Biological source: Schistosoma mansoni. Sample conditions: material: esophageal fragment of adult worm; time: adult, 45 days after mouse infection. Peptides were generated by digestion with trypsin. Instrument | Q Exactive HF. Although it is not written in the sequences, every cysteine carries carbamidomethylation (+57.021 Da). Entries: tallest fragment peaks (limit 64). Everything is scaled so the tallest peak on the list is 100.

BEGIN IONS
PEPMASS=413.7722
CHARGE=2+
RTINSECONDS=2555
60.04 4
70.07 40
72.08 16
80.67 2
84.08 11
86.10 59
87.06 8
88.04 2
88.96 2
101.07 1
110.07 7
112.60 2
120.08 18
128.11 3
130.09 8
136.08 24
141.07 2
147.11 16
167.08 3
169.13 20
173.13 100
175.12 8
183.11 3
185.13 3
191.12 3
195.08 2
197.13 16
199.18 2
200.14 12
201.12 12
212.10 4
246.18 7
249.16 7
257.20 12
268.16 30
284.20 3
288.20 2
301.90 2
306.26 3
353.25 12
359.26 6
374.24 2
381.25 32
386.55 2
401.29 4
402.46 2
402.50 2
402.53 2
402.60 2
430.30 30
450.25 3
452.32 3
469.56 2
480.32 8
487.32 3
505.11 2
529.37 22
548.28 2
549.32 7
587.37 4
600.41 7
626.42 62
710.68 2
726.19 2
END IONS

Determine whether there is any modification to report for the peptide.
Negative.

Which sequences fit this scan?
- SIPVALVK - very high

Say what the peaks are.
- 60.04: a1
- 70.07: imm(P)
- 72.08: imm(V)
- 84.08: imm(K-NH3)
- 86.10: imm(L/I)
- 130.09: y1-NH3
- 147.11: y1
- 169.13: internal-PV-CO
- 173.13: a2
- 183.11: b2-H2O
- 185.13: internal-AL
- 197.13: internal-PV
- 201.12: b2
- 246.18: y2
- 268.16: internal-PVA
- 284.20: internal-VAL
- 359.26: y3
- 381.25: internal-IPVA
- 430.30: y4
- 480.32: internal-PVALV
- 529.37: y5
- 626.42: y6

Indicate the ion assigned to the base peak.
You are looking at a2 at m/z 173.13, which corresponds to the first 2 residues (SI), charge 1+, minus CO.

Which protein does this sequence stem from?
Probable protein disulfide-isomerase ER-60 (P38658), residues 33 to 40 (not unique: other genes encoding it, 1).

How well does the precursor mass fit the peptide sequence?
With a calculated m/z of 413.7735, the error comes to -3.1 ppm.